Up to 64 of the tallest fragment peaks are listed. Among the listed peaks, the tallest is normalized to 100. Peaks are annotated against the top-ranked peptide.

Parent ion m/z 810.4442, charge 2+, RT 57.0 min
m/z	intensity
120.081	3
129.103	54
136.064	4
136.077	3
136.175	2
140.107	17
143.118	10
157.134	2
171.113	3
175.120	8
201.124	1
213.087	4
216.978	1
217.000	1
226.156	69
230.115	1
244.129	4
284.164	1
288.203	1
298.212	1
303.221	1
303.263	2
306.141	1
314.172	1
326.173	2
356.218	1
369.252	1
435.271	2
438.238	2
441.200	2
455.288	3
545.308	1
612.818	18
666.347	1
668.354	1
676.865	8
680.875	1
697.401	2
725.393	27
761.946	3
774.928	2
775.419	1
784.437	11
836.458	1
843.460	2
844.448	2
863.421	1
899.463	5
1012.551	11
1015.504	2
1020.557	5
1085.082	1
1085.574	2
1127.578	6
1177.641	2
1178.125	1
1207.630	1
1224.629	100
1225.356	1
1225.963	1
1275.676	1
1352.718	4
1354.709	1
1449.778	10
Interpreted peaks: 120.081 imm F | 136.077 imm Y | 143.118 a2 | 171.113 b2 | 175.120 y1 | 213.087 internal PD | 226.156 internal PK | 288.203 y2 | 326.173 internal PDL | 435.271 y3 | 438.238 internal PKPD | 441.200 internal PDLD | 612.818 y10^2 | 666.347 internal PKPDLD | 668.354 y11-17^2 | 676.865 y11^2 | 697.401 y5 | 725.393 y12^2 | 774.928 y13^2 | 784.437 y6 | 836.458 b8 | 899.463 y7 | 1012.551 y8 | 1127.578 y9 | 1224.629 y10 | 1352.718 y11 | 1449.778 y12
Match: AVPKPDLDSYVFLR, probability 0.99
Modified residues: none; Theoretical neutral mass: 1618.8719 Da; Precursor mass error: +1.2 ppm; Observed mass: 1618.874 Da

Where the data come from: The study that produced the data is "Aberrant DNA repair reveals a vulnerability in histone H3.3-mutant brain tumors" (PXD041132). Material from Homo sapiens was analysed. Recorded for this sample: strain: U2OS; material: cells (histone gel bands from total extract). The enzyme used for digestion was trypsin. Peptides were fragmented with HCD and the spectra were recorded on Q Exactive HF.